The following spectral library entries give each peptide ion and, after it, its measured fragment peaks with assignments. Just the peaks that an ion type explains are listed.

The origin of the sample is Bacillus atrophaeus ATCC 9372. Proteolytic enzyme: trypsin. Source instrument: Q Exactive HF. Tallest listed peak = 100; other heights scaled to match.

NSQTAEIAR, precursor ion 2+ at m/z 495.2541
- 86.097 (77) [imm(L/I)]
- 101.071 (59) [imm(Q)]
- 174.087 (61) [a2]
- 175.119 (56) [y1]
- 359.240 (54) [y3]
- 488.282 (50) [y4]
- 559.319 (73) [y5]
- 660.368 (100) [y6]
- 788.424 (62) [y7]
Probability: 99%